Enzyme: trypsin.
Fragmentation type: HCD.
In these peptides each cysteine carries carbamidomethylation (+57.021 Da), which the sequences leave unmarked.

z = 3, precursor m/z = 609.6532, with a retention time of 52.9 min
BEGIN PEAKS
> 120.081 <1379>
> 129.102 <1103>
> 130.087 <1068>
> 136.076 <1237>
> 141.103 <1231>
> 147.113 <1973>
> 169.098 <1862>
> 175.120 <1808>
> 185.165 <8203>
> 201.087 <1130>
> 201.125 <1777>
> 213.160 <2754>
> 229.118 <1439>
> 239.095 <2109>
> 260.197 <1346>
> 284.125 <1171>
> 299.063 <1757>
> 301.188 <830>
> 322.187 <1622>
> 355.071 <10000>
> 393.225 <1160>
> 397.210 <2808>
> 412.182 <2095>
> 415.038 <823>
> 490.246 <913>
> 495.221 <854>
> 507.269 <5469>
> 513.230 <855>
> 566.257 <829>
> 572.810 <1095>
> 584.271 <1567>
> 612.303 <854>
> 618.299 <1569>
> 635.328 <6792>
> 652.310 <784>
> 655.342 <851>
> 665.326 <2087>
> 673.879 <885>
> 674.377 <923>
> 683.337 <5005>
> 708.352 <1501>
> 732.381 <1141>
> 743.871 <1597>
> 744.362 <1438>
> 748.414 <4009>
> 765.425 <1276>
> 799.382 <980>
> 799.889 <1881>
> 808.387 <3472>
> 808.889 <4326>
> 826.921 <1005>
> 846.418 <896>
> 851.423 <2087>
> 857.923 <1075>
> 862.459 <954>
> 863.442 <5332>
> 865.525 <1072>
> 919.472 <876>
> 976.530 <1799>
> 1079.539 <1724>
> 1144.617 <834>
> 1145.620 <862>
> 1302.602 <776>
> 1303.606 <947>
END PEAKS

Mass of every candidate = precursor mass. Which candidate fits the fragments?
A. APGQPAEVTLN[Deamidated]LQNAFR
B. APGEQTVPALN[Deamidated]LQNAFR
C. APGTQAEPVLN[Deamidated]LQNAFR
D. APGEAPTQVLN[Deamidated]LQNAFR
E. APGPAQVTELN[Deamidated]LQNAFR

Answer: B
b and y ions with a match: 11 for A, 15 for B, 11 for C, 11 for D and 11 for E.

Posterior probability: 99%
Fragment assignments: 175.120 (y1 +R), 322.187 (y2 +F), 393.225 (y3 +A), 507.269 (y4 +N), 635.328 (y5 +Q), 748.414 (y6 +L), 863.442 (y7 +N[Deamidated]), 976.530 (y8 +L), 1144.617 (y10 +PA), 572.810 (y10^2), 169.098 (b2 +AP), 584.271 (b6), 683.337 (b7 +V), 851.423 (b9 +PA), 1079.539 (b11 +LN[Deamidated]), 490.246 (y4-17), 618.299 (y5-17), 846.418 (y7-17), 566.257 (b6-18), 665.326 (b7-18), 141.103 (a2), 655.342 (a7), 201.125 (TV internal), 229.118 (LN[Deamidated] internal), 284.125 (PGE internal), 397.210 (PALN[Deamidated] internal), 412.182 (PGEQ internal), 513.230 (PGEQT internal), 612.303 (PGEQTV internal), 120.081 (imm(F)), 1145.620 (y10+i)